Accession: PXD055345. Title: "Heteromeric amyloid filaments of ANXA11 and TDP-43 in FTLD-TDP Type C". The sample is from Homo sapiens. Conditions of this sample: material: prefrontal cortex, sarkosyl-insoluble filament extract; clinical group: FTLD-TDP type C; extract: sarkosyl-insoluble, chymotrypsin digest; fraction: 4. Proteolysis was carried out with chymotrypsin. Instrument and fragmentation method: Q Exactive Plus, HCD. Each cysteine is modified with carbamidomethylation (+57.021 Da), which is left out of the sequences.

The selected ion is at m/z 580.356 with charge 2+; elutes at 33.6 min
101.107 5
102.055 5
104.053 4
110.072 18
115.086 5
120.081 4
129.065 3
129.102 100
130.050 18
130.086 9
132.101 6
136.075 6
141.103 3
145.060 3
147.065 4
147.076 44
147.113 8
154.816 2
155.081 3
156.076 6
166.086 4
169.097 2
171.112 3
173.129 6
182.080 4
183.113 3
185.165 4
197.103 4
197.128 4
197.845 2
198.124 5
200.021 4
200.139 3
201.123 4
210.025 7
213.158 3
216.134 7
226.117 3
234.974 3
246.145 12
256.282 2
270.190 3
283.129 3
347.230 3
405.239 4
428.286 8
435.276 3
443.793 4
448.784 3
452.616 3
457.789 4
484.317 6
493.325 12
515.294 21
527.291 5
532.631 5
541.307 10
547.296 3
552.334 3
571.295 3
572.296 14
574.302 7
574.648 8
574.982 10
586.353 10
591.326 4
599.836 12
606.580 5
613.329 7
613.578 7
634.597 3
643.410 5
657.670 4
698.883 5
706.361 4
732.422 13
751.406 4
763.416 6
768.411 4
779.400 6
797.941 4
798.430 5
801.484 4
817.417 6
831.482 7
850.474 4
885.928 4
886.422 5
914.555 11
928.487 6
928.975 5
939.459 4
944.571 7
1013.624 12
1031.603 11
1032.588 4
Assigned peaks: [(147.076, "y1"), (246.145, "y2"), (732.422, "y7"), (831.482, "y8"), (944.571, "y9"), (1031.603, "y10"), (216.134, "b2"), (428.286, "b4"), (643.410, "b6"), (801.484, "b8"), (914.555, "b9"), (457.789, "b9(2+)"), (1013.624, "b10"), (129.065, "y1-H2O"), (130.050, "y1-NH3"), (198.124, "b2-H2O"), (448.784, "b9-H2O(2+)"), (101.107, "a1")]
First choice: KSLVSKGTLVQ
Reliability: almost certain, 99%
Modified residues: none | Theoretical neutral mass: 1158.6972 Da | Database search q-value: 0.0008 | Observed mass: 1158.697 Da | Stretches of unproven order: S5-K6, G7-T8